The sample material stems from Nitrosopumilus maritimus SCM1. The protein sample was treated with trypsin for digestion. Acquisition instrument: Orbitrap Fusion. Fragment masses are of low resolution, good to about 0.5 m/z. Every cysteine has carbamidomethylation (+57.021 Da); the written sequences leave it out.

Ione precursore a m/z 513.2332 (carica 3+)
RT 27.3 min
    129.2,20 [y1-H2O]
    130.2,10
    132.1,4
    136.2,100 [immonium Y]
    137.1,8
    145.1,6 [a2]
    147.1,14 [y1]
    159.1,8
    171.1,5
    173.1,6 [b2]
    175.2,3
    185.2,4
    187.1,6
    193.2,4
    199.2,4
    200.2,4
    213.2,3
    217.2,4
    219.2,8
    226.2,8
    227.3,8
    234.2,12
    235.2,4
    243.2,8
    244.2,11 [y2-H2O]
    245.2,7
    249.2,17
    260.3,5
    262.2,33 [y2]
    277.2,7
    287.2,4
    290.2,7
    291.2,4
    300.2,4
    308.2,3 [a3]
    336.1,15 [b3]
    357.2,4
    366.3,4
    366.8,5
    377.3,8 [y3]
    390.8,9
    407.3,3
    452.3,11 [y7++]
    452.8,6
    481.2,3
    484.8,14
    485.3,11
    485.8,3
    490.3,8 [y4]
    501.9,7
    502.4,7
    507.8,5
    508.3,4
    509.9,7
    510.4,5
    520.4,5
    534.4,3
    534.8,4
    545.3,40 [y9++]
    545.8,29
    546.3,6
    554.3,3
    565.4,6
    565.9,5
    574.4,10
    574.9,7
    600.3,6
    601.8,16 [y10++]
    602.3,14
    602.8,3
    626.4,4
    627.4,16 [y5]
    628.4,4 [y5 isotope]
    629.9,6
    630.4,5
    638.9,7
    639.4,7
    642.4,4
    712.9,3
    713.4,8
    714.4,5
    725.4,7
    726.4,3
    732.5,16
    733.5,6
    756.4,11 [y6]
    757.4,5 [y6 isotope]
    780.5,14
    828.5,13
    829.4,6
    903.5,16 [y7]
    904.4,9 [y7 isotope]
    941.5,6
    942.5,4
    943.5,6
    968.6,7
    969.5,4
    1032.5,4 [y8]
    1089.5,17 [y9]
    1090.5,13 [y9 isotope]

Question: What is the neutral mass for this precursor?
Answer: The neutral mass is 1536.678 Da, from (m/z − 1.00728) × 3.

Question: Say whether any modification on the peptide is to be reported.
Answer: No modifications to list.

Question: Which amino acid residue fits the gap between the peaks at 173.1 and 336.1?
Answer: A residue mass of 163.1, that of tyrosine (Y), matches the observed gap of 163.0.

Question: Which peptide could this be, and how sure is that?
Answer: DGYIGEFEHIDDK
Reliability: 99%